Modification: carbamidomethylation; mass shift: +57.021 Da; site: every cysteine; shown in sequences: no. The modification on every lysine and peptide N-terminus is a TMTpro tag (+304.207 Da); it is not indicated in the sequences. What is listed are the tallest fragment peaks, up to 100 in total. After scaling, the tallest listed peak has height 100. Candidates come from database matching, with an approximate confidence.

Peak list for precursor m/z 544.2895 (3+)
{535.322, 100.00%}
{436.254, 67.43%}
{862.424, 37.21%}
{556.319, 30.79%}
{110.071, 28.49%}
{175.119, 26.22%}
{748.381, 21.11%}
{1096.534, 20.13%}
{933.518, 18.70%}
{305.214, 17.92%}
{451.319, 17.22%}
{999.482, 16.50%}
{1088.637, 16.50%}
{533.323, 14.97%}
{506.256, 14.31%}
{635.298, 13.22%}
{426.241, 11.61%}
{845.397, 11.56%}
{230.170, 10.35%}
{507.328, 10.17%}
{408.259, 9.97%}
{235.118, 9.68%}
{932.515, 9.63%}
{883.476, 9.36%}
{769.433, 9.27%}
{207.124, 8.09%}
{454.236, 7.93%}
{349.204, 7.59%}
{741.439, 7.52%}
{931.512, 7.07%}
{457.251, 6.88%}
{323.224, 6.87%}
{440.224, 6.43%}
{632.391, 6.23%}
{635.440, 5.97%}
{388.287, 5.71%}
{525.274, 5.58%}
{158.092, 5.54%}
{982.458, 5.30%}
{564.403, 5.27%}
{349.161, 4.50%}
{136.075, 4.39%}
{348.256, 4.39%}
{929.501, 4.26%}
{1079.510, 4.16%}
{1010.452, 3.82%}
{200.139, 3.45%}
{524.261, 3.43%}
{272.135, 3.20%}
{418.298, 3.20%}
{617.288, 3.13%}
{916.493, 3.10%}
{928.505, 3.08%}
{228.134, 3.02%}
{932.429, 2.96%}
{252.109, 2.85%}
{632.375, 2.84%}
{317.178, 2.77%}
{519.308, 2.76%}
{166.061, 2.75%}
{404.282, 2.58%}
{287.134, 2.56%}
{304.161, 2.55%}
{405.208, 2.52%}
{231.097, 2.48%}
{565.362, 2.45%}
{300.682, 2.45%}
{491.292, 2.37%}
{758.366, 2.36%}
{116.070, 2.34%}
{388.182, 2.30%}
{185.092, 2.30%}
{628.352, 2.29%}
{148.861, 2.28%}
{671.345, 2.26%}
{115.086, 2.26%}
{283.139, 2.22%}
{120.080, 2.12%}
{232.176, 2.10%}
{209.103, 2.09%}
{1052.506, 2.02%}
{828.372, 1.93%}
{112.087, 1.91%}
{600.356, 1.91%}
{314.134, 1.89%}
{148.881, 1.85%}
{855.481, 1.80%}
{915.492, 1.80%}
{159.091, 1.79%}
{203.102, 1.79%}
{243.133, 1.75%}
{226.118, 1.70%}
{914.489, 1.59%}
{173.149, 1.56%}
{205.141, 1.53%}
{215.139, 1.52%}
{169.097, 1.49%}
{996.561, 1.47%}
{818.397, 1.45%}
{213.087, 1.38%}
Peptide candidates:
1. MVPHNLETTER (prob. 99%)
Modified residues: only the fixed ones | Precursor mass error: -0.2 ppm | Explained intensity: 62% | Bond coverage: 10 of 10 | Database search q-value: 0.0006 | Species: Mus musculus | Neutral mass: 1629.847 Da
Annotated peaks:
| m/z | ion |
|---|---|
| 535.322 | b2 |
| 436.254 | b1 |
| 862.424 | y7 |
| 110.071 | immonium H |
| 175.119 | y1 |
| 748.381 | y6 |
| 1096.534 | y9 |
| 305.214 | whole tag |
| 999.482 | y8 |
| 506.256 | y4 |
| 635.298 | y5 |
| 845.397 | y7-NH3 |
| 507.328 | a2 |
| 408.259 | a1 |
| 235.118 | internal PH |
| 883.476 | b5 |
| 769.433 | b4 |
| 207.124 | internal PH-CO |
| 741.439 | a4 |
| 158.092 | y1-NH3 |
| 982.458 | y8-NH3 |
| 349.161 | internal PHN |
| 1079.510 | y9-NH3 |
| 200.139 | internal NL-CO |
| 617.288 | y5-H2O |
| 228.134 | internal NL |
| 252.109 | internal HN |
| 632.375 | b3 |
| 287.134 | y2-NH3 |
| 304.161 | y2 |
| 405.208 | y3 |
| 231.097 | internal ET |
| 388.182 | y3-NH3 |
| 185.092 | internal TT-H2O |
| 112.087 | immonium R-NH3 |
| 855.481 | a5 |
| 203.102 | internal TT |
| 243.133 | internal LE |
| 215.139 | internal LE-CO |
| 996.561 | b6 |
| 213.087 | internal ET-H2O |

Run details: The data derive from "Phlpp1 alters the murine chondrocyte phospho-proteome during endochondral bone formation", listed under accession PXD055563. The biological material was derived from Mus musculus. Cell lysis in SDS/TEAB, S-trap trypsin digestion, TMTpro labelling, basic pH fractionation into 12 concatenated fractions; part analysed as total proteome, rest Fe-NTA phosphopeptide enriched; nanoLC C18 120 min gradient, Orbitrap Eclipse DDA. Experimental condition: material: chondrocytes; extract: total protein (unenriched); fraction: 12. Cleavage enzyme: trypsin.